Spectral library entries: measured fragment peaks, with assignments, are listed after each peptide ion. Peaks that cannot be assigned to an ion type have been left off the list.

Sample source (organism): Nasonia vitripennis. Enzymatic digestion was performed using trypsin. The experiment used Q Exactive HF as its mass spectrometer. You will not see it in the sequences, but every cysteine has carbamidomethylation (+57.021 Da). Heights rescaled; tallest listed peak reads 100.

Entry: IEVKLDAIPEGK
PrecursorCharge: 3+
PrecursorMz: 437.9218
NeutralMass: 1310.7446
peak_list:
  102.055: 5  # imm E
  129.102: 64  # y1-H2O
  130.086: 5  # y1-NH3
  147.113: 10  # y1
  186.124: 7  # y2-H2O
  187.108: 4  # y2-NH3
  199.107: 8  # PE-CO internal
  201.123: 14  # EV-CO internal
  204.134: 50  # y2
  211.107: 3  # EV-H2O internal
  215.139: 21  # a2
  215.618: 19  # y4 2+
  227.102: 13  # PE internal
  228.170: 8  # VK internal
  229.117: 1  # EV internal
  243.134: 18  # b2
  282.180: 1  # AIP internal
  284.124: 6  # PEG internal
  300.155: 4  # LDA internal
  315.166: 11  # y3-H2O
  333.176: 9  # y3
  342.204: 1  # b3
  357.214: 1  # y10 3+
  412.220: 7  # y4-H2O
  428.249: 10  # KLDA internal
  430.229: 100  # y4
  452.287: 5  # b4-H2O
  470.299: 3  # b4
  477.269: 2  # y9-NH3 2+
  485.780: 13  # y9 2+
  535.315: 5  # y10 2+
  543.313: 4  # y5
  565.371: 2  # b5-H2O
  583.377: 2  # b5
  590.835: 10  # y11-H2O 2+
  599.835: 5  # y11 2+
  614.343: 6  # y6
  698.408: 3  # b6
  729.379: 12  # y7
  741.448: 5  # a7
  751.440: 5  # b7-H2O
  769.447: 27  # b7
  842.460: 15  # y8
  970.564: 1  # y9
Probability correct: 0.99

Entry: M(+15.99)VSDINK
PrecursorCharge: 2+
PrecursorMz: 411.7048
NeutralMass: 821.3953
peak_list:
  72.081: 24  # imm V
  84.081: 43  # imm K-NH3
  86.097: 54  # imm L/I
  87.056: 3  # imm N
  101.107: 2  # imm K
  104.053: 16  # imm M
  129.102: 89  # y1-H2O
  130.086: 15  # y1-NH3
  147.112: 44  # y1
  183.113: 4  # b2-CH4SO
  203.067: 3  # SD internal
  219.116: 100  # a2
  228.133: 3  # IN internal
  243.143: 4  # y2-H2O
  244.129: 9  # y2-NH3
  247.110: 18  # b2
  261.156: 39  # y2
  316.151: 3  # SDI internal
  357.215: 4  # y3-NH3
  374.239: 16  # y3
  379.705: 100  # parent-CH4SO 2+
  385.172: 9  # b4-CH4SO
  403.194: 11  # parent-NH3 2+
  449.168: 4  # b4
  489.267: 5  # y4
  498.255: 3  # b5-CH4SO
  576.298: 53  # y5
Probability correct: 0.99

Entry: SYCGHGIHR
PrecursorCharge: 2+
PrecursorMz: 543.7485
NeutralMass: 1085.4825
peak_list:
  86.097: 8  # imm L/I
  110.071: 50  # imm H
  133.043: 39  # imm C(cam)
  136.075: 27  # imm Y
  158.092: 40  # y1-NH3
  175.119: 66  # y1
  223.107: 100  # a2
  251.101: 21  # b2
  310.173: 19  # y5 2+
  312.175: 26  # y2
  338.685: 5  # y6 2+
  418.700: 55  # y7 2+
  482.284: 36  # y4
  500.233: 7  # y8 2+
  534.748: 52  # parent-H2O 2+
  662.238: 7  # b6
  676.363: 51  # y6
  775.318: 9  # b7
  836.392: 63  # y7
Probability correct: 0.99